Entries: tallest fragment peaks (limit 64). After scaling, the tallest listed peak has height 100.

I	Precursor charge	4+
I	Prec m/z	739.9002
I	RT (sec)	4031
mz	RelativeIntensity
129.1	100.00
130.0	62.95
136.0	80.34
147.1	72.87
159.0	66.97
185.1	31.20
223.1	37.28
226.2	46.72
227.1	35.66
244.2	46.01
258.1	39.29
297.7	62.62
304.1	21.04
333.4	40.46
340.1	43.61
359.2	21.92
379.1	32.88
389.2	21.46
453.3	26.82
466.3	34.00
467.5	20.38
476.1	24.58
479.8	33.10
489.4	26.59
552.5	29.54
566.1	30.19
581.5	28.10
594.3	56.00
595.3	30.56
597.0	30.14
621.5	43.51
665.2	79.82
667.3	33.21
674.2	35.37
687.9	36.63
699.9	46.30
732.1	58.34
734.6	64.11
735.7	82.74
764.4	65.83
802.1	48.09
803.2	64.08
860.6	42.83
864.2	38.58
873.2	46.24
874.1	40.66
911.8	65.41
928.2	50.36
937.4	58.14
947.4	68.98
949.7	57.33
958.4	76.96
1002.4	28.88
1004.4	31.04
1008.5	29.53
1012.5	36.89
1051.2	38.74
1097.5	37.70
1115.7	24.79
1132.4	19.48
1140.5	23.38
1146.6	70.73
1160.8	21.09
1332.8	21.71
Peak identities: -
Top hit: unassigned
Measured neutral mass: 2955.572 Da

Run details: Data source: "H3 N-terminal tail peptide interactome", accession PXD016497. In terms of species, the sample is from Xenopus laevis. Conditions of this sample: material: egg extract; extract: biotinylated H3.3 N-terminal tail peptide pull-down, streptavidin beads. Digestion enzyme: trypsin. The measurements used Orbitrap Fusion as the mass spectrometer and HCD for fragmentation. Fragment masses are of low resolution, good to about 0.5 m/z.